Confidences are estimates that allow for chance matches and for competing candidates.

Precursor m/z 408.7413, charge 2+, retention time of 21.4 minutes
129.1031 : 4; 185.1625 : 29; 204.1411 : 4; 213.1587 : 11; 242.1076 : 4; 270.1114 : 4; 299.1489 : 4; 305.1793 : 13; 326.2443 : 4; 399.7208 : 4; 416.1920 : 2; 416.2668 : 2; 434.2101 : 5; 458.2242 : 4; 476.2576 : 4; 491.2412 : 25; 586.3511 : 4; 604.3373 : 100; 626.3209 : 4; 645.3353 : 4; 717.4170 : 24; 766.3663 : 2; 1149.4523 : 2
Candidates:
1) VLLGETGK, 50%
2) VLIGETGK, 50%
These differ only by I and L, which have the same mass.
Precursor neutral mass: 815.468 Da
Annotated peaks for the leading candidate:
129.1031: y1-H2O
185.1625: a2
204.1411: y2
213.1587: b2
305.1793: y3
326.2443: b3
434.2101: y4
491.2412: y5
604.3373: y6
717.4170: y7

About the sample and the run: Protease for the digest: trypsin.